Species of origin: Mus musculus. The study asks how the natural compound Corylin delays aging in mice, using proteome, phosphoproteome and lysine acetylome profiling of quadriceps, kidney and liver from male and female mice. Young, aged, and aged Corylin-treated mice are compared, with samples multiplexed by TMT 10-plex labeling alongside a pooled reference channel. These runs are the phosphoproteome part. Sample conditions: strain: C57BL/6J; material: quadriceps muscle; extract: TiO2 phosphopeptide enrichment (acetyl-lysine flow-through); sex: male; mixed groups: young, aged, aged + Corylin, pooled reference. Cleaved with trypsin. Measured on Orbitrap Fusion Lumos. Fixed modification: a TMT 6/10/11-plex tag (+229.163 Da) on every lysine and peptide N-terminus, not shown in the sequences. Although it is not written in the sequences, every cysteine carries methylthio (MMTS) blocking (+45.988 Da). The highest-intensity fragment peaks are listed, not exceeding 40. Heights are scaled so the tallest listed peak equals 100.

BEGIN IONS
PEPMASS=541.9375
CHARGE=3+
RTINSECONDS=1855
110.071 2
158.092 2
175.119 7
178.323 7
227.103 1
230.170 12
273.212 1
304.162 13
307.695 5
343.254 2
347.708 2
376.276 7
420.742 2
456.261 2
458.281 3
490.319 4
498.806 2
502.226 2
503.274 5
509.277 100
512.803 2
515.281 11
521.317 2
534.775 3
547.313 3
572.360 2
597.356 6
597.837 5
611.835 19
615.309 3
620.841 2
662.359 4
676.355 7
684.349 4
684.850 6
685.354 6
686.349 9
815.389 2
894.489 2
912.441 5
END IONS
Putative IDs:
1. IDRPEAIS(+79.97)EER, confident
Mods: phosphorylation on S8
Calculated monoisotopic mass: 1622.7868 Da
Matched intensity: 76%
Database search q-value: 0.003
Neutral mass: 1622.791 Da
Residues whose order the peaks leave open: P4-E5, S8-E9
Ion assignments: 158.092: y1-NH3, 175.119: y1, 227.103: internal PE, 230.170: intact tag, 304.162: y2, 307.695: b3^2, 343.254: b1, 347.708: b4-NH3^2, 420.742: b5^2, 456.261: b6^2, 458.281: b2, 502.226: y4-H3PO4, 509.277: prec-H3PO4^3, 512.803: b7^2, 534.775: y9-H3PO4^2, 547.313: b8-H3PO4^2, 597.356: b3-NH3, 611.835: b9-H3PO4^2, 615.309: y5-H3PO4, 676.355: b10-H3PO4^2, 686.349: y6-H3PO4, 815.389: y7-H3PO4, 894.489: b6-NH3, 912.441: y8-H3PO4